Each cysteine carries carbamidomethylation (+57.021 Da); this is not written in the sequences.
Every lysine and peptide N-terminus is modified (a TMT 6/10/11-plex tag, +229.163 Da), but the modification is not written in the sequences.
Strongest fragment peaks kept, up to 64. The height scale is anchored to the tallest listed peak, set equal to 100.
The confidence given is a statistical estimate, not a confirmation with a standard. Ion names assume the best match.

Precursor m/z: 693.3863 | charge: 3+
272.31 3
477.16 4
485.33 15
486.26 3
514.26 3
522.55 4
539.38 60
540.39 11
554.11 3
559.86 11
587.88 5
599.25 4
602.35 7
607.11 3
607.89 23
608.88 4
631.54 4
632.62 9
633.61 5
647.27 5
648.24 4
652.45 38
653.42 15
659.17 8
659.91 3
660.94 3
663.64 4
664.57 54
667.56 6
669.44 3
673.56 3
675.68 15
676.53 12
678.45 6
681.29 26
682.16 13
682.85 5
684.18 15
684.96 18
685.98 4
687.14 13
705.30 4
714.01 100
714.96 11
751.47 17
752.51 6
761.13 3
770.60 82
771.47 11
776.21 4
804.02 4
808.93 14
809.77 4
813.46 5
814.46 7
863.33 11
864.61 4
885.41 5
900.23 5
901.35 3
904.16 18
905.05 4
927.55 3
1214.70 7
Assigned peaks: 272.31 (y2 +PR), 539.38 (y5 +PGL), 652.45 (y6 +L), 751.47 (y7 +V), 864.61 (y8 +L), 814.46 (b5), 927.55 (b6 +L), 1214.70 (b9 +GDD), 607.89 (b9++), 664.57 (b10++ +L), 714.01 (b11++ +V), 770.60 (b12++ +L), 904.16 (b15++ +PGL), 669.44 (b4-NH3), 540.39 (y5 iso1), 653.42 (y6 iso1), 752.51 (y7 iso1)
Putative IDs: {"LDNNQLGDDLVLPGLPR": "high"}
Modifications: only the fixed ones | Elemental formula: C88[13C]4H153N24[15N]O29 | Precursor mass error: +0.0 ppm | Intensity explained: 57% | Bond coverage: 7 of 16 | Protein's organism: Homo sapiens | Neutral mass: 2077.137 Da | Cleavage: one end was not made by the enzyme | Order not fixed by the main ion series: L1-Q5, G7-D9, P13-L15, P16-R17

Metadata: Sampled organism(s): Homo sapiens. Conditions of this sample: material: GFP-trap pulldown from cultured cells; treatment: GFP-trap pull-down; method: TMT 10plex, high-pH fractionated, SPS-MS3, Proteome Discoverer result file. Enzyme used for proteolysis: trypsin. Note that fragmentation was by CID. MS2 resolution: low (0.5 m/z tolerance).